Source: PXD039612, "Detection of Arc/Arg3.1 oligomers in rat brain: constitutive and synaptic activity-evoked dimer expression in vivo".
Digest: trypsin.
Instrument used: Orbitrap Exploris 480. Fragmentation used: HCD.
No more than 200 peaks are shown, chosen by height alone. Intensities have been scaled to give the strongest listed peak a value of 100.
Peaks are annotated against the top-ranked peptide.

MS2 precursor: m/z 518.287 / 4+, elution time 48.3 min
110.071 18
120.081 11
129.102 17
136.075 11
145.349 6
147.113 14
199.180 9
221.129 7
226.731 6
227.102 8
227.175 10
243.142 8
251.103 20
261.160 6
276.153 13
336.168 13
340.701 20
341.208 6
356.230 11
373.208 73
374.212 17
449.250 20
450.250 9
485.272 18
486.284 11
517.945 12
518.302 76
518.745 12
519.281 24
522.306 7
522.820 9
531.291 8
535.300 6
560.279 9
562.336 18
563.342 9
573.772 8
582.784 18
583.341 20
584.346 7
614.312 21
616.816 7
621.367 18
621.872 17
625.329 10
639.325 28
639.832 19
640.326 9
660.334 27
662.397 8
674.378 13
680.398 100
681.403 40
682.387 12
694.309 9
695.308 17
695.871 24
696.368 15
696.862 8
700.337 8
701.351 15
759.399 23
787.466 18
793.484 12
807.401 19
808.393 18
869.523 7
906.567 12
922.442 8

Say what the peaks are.
110.071 Imm-H; 129.102 y1-H2O; 147.113 y1; 199.180 int. LI-CO; 227.102 int. PE; 227.175 int. LI; 243.142 b2; 276.153 y2; 336.168 int. PTH; 340.701 y6 2+; 356.230 b3; 373.208 y3; 374.212 y3 isotope; 449.250 int. PTHL; 450.250 int. PTHL isotope; 485.272 b4; 486.284 y4; 522.306 y9 2+; 562.336 int. PTHLI; 563.342 int. PTHLI isotope; 573.772 b10-H2O 2+; 582.784 b10 2+; 583.341 y5; 584.346 y5 isotope; 614.312 b5; 621.367 y11 2+; 621.872 y11 2+ isotope; 639.325 b11 2+; 639.832 b11 2+ isotope; 662.397 y6-H2O; 680.398 y6; 681.403 y6 isotope; 695.871 b12 2+; 696.368 b12 2+ isotope; 701.351 b6; 793.484 y7; 906.567 y8

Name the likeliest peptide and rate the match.
NKLEESQPTHLIPPLPEK
Confidence: 99%